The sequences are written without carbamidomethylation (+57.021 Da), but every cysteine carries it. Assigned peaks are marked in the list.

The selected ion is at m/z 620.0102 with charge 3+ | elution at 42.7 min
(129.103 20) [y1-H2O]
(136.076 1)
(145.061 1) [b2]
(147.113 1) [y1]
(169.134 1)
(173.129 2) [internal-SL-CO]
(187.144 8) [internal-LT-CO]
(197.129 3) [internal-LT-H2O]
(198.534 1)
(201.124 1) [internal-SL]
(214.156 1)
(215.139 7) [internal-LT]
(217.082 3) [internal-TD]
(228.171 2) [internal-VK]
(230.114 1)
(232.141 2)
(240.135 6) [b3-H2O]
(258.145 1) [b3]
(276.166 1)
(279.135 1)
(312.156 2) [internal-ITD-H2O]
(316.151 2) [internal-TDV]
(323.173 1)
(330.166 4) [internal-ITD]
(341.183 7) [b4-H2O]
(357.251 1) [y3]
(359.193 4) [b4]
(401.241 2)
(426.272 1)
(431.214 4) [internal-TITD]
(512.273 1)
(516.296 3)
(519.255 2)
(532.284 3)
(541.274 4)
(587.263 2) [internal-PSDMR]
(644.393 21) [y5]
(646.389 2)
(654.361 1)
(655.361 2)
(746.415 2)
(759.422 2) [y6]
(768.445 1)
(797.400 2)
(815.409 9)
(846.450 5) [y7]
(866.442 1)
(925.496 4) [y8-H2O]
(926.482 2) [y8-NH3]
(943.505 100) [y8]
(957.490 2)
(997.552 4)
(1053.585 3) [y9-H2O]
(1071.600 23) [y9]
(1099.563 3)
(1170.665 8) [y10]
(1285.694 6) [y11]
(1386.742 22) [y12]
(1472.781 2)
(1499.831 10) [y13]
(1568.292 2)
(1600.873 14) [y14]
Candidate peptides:
1. GSLTITDVKPSDMRPIK - 99%
Chemical formula: C80H140N22O26S; Calculated mass: 1857.0030 Da; Intensity explained: 83%; Backbone bonds with an ion: 13 of 16; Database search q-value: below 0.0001; Measured neutral mass: 1857.009 Da; Residues whose order the peaks leave open: G1-S2, M13-R14, P15-I16

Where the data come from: Experimental condition: organism: Treponema phagedenis; material: cell pellet. Protease used: trypsin. Analysis was carried out on Q Exactive.